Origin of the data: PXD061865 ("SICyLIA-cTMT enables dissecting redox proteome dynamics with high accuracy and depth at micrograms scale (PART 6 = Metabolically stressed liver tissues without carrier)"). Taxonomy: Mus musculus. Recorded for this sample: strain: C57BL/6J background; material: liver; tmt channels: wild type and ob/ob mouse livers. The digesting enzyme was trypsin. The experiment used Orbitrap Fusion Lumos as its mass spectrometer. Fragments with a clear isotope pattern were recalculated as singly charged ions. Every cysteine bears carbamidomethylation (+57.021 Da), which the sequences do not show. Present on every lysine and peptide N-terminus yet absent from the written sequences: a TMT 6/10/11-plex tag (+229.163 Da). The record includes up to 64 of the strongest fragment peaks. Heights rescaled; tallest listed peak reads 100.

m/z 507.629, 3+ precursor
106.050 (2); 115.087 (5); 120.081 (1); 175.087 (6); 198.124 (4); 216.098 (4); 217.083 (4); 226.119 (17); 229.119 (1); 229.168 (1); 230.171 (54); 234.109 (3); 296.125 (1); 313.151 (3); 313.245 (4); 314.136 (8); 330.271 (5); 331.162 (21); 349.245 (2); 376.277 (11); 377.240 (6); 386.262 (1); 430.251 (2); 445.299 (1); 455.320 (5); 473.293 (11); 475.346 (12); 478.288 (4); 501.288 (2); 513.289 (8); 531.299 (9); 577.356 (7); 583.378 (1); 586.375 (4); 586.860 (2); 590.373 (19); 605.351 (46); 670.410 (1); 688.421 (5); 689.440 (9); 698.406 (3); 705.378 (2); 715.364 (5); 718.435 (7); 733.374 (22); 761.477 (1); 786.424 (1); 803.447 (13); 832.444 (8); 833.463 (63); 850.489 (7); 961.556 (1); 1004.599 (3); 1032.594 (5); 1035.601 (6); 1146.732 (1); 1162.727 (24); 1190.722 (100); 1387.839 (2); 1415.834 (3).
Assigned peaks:
y1 +S 106.05
y2 +Q 234.11
y3 +P 331.16
y4 +K 688.42
y5 +D 803.45
b1 +F 377.24
b3 +EV 605.35
b4 +I 718.44
b5 +D 833.46
b6 +K 1190.72
b8 +PQ 1415.83
y2-H2O 216.10
y2-NH3 217.08
y3-H2O 313.15
y3-NH3 314.14
y4-H2O 670.41
y5-NH3 786.42
b6-H2O++ 586.86
a1 349.25
a2 478.29
a3 577.36
a6 1162.73
a8 1387.84
int. PQ-CO 198.12
int. PQ 226.12
int. EV 229.12
int. DK-CO 445.30
int. KP 455.32
int. DK 473.29
int. KPQ 583.38
int. IDK 586.38
int. DKPQ 698.41
F immonium 120.08
intact tag 230.17
Top hit: FEVIDKPQS
Confidence: 99%
Modified residues: only the fixed ones; Formula: C64[13C]8H115N13[15N]2O20; Theoretical neutral mass: 1519.8652 Da; Share of listed intensity explained: 74%; Bond coverage: 7 of 8; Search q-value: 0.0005; From protein: ATP synthase peripheral stalk subunit F6, mitochondrial (Atp5pf, P97450); Location: 100-108; Protein's organism: Mus musculus; Residues whose order the peaks leave open: E2-V3